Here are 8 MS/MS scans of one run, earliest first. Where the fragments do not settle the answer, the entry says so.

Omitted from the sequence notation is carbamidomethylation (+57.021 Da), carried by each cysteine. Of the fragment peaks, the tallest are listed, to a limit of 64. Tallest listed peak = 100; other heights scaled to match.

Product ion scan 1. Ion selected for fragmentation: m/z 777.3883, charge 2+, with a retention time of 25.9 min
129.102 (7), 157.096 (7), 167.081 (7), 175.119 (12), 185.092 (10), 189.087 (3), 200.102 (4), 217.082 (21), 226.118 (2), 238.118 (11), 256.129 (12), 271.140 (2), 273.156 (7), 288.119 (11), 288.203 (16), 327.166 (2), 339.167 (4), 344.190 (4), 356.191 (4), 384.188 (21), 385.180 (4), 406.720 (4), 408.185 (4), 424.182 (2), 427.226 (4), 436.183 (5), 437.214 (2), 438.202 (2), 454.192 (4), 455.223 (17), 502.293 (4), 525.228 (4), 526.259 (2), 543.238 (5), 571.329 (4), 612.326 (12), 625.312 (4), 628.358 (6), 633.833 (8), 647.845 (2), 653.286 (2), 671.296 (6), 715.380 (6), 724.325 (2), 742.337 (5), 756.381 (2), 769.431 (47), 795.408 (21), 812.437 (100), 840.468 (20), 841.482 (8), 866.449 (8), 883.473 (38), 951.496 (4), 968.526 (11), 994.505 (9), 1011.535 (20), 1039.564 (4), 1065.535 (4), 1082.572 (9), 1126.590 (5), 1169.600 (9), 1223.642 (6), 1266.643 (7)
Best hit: TDAPSAQAPSGPQK(+43.01)R
Reliability: very likely
Mass error: +1.7 ppm | Precursor neutral mass: 1552.762 Da | Order taken from the database: T1-D2, P12-K14
Fragment matches: 812.437 is y7, 883.473 is y8, 217.082 is b2, 384.188 is internal-PSAQ, 795.408 is y7-NH3, 1011.535 is y9, 455.223 is internal-PSAQA, 175.119 is y1, 256.129 is internal-APS, 288.119 is b3, 238.118 is internal-APS-H2O, 185.092 is internal-PS, 1082.572 is y10, 1169.600 is y11, 994.505 is y9-NH3, 633.833 is y12++, 866.449 is y8-NH3, 167.081 is internal-PS-H2O, 1266.643 is y12, 157.096 is internal-PS-CO, 628.358 is y5, 671.296 is b7, 715.380 is y6, 742.337 is b8, 543.238 is b6, 625.312 is y12-NH3++, 406.720 is y7++, 200.102 is internal-AQ, 571.329 is y4, 339.167 is internal-PSGP, 1065.535 is y10-NH3, 454.192 is b5-H2O, 525.228 is b6-H2O, 189.087 is a2, 327.166 is internal-APSA, 724.325 is b8-H2O, 271.140 is internal-AQA, 226.118 is internal-PQ, 653.286 is b7-H2O

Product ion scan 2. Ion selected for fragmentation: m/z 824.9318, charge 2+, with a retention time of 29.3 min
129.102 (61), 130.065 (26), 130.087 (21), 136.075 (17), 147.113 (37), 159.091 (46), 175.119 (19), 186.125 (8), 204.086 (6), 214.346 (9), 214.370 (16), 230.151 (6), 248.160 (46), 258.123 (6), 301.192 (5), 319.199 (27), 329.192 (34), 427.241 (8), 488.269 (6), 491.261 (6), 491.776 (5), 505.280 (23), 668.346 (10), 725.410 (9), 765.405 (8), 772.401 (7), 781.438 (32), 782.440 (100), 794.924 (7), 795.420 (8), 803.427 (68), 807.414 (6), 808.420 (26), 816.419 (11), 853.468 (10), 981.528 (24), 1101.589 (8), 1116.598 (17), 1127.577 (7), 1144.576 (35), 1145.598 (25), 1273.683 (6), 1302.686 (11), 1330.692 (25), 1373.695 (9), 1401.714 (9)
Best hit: RATPK(+43.01)QQQYWATK
Reliability: very likely
Mass error: +0.6 ppm | Precursor neutral mass: 1647.849 Da | Order taken from the database: R1-T3, P4-Q6
Fragment matches: 129.102 is y1-H2O, 159.091 is Imm-W, 248.160 is y2, 147.113 is y1, 1144.576 is b9, 329.192 is b3, 319.199 is y3, 1330.692 is b10, 981.528 is b8, 505.280 is y4, 130.087 is y1-NH3, 1116.598 is a9, 136.075 is Imm-Y, 816.419 is prec-NH3++, 1302.686 is y10-H2O, 853.468 is b7, 668.346 is y5, 1401.714 is b11, 725.410 is b6, 427.241 is b7++, 1127.577 is b9-NH3, 491.261 is b8++, 230.151 is y2-H2O, 258.123 is internal-WA, 301.192 is a3

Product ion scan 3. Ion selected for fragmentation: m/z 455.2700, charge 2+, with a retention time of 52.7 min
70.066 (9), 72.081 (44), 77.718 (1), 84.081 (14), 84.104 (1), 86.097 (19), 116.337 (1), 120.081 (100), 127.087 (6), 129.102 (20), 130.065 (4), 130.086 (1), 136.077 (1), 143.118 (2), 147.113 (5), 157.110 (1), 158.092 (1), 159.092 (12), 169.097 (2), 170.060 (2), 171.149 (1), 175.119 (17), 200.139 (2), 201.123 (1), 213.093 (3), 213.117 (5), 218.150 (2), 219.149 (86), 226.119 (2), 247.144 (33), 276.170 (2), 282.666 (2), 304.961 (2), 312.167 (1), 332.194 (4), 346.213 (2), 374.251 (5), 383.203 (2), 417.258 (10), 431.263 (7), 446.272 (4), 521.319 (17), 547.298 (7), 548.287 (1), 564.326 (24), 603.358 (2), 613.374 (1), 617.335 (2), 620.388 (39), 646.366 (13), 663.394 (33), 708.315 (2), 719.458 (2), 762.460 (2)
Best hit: FVVFAK(+43.01)R
Reliability: toss-up
Precursor neutral mass: 908.525 Da
Fragment matches: 120.081 is Imm-F, 219.149 is a2, 72.081 is Imm-V, 247.144 is b2, 663.394 is y5, 564.326 is b5, 175.119 is y1, 646.366 is y5-NH3, 417.258 is y3, 547.298 is y4-NH3, 332.194 is y5++, 446.272 is prec-H2O++, 346.213 is b3, 762.460 is y6, 282.666 is y4++, 158.092 is y1-NH3, 157.110 is y1-H2O

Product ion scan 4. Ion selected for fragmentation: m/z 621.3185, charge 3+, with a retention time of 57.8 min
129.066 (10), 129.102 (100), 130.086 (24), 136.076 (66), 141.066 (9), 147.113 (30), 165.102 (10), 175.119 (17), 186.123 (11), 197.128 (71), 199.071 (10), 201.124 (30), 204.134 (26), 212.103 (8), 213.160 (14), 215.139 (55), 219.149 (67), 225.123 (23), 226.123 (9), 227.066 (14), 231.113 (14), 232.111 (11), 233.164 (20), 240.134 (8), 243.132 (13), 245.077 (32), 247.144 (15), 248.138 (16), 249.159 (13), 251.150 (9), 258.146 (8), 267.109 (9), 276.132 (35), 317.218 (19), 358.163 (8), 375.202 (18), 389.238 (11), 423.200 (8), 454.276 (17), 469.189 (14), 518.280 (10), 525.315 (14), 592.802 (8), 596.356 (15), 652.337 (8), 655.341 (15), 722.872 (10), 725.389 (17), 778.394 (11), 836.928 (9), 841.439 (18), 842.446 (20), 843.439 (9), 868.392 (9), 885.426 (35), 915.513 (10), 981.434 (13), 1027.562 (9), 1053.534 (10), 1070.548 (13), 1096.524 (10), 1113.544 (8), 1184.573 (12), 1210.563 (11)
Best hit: no peptide assigned
Precursor neutral mass: 1860.934 Da

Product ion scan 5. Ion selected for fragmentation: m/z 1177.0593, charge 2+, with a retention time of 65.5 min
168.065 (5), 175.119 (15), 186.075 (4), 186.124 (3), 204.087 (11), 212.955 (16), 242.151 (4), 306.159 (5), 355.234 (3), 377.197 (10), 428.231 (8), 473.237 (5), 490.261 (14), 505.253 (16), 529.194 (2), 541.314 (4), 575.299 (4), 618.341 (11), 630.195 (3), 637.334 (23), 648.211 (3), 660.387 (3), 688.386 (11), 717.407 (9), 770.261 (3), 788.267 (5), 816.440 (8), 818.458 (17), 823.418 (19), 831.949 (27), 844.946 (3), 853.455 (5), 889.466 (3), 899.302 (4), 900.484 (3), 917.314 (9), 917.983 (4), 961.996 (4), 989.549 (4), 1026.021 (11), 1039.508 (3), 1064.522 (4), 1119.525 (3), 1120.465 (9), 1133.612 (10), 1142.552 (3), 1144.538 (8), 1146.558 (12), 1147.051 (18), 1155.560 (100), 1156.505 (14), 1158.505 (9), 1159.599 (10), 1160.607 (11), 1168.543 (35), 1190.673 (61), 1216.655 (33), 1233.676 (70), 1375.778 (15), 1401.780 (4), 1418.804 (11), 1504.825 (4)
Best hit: unidentified
Precursor neutral mass: 2352.104 Da

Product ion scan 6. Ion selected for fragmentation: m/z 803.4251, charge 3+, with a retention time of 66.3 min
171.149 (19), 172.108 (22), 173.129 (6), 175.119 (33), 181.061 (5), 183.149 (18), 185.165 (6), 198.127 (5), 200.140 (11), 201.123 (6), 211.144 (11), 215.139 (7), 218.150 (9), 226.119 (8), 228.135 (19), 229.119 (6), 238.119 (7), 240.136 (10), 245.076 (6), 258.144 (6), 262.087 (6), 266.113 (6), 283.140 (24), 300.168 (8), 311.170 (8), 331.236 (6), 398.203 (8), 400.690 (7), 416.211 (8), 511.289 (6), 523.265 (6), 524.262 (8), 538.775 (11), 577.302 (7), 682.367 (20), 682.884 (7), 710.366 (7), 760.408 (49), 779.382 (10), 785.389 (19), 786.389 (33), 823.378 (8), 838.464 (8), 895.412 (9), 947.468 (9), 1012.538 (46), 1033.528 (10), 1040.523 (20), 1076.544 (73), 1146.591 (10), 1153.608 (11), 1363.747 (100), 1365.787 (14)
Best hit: (+43.01)-KQGGLGSM(+15.99)NIPILSDKTYDIAK
Reliability: long shot
Could also be: K(+43.01)QGGLGSM(+15.99)NIPILSDKTYDIAK (long shot)
The site of the modification is ambiguous.
Precursor neutral mass: 2407.253 Da
Fragment matches for the first candidate: 1363.747 is y12, 283.140 is b2-NH3, 172.108 is b1, 1040.523 is y9, 682.367 is y12++, 228.135 is internal-GGL, 200.140 is y2-H2O, 1153.608 is y10, 240.136 is internal-LGS-H2O, 218.150 is y2, 838.464 is y7, 300.168 is b2, 577.302 is y10++, 400.690 is b8-H2O++, 710.366 is y6, 331.236 is y3, 523.265 is b10++, 201.123 is y2-NH3, 258.144 is internal-LGS

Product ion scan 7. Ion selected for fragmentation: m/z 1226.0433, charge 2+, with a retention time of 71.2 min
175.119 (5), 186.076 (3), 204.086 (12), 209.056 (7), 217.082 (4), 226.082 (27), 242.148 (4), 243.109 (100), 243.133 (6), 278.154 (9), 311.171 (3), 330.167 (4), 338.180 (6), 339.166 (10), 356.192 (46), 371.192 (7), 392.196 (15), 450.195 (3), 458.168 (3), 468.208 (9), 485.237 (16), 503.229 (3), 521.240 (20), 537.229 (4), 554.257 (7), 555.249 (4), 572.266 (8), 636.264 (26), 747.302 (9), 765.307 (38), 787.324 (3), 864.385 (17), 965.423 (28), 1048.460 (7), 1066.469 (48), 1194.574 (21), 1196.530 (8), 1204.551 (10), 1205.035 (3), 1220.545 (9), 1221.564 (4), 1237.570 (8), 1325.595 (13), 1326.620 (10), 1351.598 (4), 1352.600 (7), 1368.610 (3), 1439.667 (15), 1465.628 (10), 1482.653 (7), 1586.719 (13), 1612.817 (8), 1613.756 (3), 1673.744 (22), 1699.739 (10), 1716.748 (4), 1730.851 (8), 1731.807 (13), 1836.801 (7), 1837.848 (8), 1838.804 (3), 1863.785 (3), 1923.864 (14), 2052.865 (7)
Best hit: no confident match
Precursor neutral mass: 2450.072 Da

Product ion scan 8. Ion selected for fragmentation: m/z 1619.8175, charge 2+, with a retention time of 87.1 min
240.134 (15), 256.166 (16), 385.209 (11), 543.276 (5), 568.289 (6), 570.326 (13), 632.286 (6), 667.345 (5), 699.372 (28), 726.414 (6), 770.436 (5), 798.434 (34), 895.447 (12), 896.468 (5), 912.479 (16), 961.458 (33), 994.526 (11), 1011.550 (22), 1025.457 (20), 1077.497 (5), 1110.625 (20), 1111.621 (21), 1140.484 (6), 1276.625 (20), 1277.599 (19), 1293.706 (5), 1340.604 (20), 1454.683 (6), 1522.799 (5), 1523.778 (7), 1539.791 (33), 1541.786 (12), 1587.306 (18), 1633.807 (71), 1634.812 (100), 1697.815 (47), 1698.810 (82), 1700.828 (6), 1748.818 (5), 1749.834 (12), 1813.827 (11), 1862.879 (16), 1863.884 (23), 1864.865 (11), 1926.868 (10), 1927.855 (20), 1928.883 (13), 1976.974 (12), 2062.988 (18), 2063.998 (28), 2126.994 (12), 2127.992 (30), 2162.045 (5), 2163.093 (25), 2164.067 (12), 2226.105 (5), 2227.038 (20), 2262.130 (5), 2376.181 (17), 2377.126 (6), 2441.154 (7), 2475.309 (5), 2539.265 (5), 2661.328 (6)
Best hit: AALEKGEVNVVSINDPFISLDYMVYM(+15.99)FR as its M+2 isotope
Reliability: very likely
Precursor neutral mass: 3237.620 Da (M+2 peak) | Order taken from the database: A1-L3, K5-G6, S12-I13, N14-D15, P16-I18, S19-L20, Y22-V24, Y25-R28
Fragment matches: 1634.812 is y13-CH4SO iso1, 1698.810 is y13 iso1, 1633.807 is y13-CH4SO, 1697.815 is y13, 798.434 is b8, 961.458 is y7-CH4SO, 1539.791 is b15, 2127.992 is y17 iso1, 2063.998 is y17-CH4SO iso1, 699.372 is b7, 1863.884 is y15-CH4SO iso1, 1011.550 is b10, 1111.621 is b11 iso1, 1025.457 is y7, 1110.625 is b11, 1927.855 is y15 iso1, 1340.604 is y10, 2062.988 is y17-CH4SO, 912.479 is b9, 256.166 is b3, 1862.879 is y15-CH4SO, 570.326 is b6, 2126.994 is y17, 895.447 is b9-NH3, 385.209 is b4, 994.526 is b10-NH3, 1926.868 is y15, 632.286 is y4, 1140.484 is y8, 568.289 is y4-CH4SO, 1293.706 is b13-NH3, 1522.799 is b15-NH3

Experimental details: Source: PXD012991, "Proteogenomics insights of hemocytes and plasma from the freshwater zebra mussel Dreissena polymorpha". organism=Dreissena polymorpha. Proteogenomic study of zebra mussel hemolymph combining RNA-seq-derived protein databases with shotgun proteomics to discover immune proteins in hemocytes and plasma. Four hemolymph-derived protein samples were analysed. Digested with trypsin. The data come from Q Exactive.